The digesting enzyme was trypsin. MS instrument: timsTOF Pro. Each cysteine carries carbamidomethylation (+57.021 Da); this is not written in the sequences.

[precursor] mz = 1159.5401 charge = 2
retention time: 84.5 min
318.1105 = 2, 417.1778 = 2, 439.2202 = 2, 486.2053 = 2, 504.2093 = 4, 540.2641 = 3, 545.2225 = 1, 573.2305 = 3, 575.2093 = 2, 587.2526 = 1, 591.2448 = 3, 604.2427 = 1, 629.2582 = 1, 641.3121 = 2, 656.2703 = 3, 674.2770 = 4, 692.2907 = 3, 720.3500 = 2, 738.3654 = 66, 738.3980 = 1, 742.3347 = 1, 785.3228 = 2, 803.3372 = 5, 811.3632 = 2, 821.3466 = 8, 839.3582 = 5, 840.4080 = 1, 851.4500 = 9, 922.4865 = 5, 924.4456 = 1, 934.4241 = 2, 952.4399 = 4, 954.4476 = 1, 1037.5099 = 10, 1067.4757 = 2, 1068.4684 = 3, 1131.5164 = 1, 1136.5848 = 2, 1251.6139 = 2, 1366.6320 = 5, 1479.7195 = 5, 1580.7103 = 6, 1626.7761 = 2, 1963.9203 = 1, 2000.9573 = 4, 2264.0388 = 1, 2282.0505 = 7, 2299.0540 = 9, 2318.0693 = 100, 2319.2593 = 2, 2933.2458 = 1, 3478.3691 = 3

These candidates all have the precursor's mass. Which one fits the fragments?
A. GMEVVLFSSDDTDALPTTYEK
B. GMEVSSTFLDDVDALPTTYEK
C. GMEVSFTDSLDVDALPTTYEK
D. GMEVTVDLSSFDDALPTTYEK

The answer is B. How many b and y ions does each candidate match? 11 for A, 22 for B, 15 for C and 11 for D.

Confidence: 99%
Interpreted peaks: b3 = 318.11, b4 = 417.18, y3 = 439.22, b5-H2O = 486.21, b5 = 504.21, y4 = 540.26, b6-H2O = 573.23, b6 = 591.24, y5 = 641.31, b7-H2O = 674.28, b7 = 692.29, y6-H2O = 720.35, y6 = 738.37, a8 = 811.36, b8-H2O = 821.35, b8 = 839.36, y7 = 851.45, y8 = 922.49, a9 = 924.45, b9-H2O = 934.42, b9 = 952.44, y9 = 1037.51, b10 = 1067.48, y10 = 1136.58, y11 = 1251.61, y12 = 1366.63, y13 = 1479.72, b15 = 1580.71, y14 = 1626.78, y18 = 2000.96, p = 2318.07